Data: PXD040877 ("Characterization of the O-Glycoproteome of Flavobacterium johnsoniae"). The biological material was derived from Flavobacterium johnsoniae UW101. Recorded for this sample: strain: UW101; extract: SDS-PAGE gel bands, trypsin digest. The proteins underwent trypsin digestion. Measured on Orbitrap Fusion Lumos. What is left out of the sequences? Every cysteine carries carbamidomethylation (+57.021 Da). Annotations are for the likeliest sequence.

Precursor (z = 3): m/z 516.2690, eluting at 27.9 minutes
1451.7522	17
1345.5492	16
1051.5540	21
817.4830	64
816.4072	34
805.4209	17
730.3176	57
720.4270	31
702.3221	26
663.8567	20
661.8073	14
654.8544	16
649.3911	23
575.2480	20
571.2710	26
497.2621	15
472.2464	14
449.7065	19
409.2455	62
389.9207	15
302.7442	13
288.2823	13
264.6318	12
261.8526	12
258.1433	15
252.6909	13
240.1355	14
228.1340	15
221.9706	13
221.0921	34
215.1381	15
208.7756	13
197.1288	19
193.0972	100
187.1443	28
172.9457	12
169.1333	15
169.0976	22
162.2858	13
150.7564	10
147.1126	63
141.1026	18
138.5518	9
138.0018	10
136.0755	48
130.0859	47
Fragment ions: 130.0859 [y1-NH3] | 136.0755 [Y immonium] | 141.1026 [PA-CO internal] | 147.1126 [y1] | 169.0976 [PA internal] | 193.0972 [a2] | 221.0921 [b2] | 240.1355 [EK-H2O internal] | 258.1433 [EK internal] | 409.2455 [y7²⁺] | 449.7065 [b8²⁺] | 497.2621 [y12³⁺] | 575.2480 [b5-H2O] | 649.3911 [y5] | 654.8544 [y11-H2O²⁺] | 663.8567 [y11²⁺] | 702.3221 [a6] | 720.4270 [y6] | 730.3176 [b6] | 817.4830 [y7] | 1051.5540 [y9-H2O]
Peptide: GYEKDHPAIEFLK (strong, 90%)
Mass error: +1.6 ppm; Intensity explained: 65%; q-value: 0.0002; Stretches of unproven order: E3-H6, I9-L12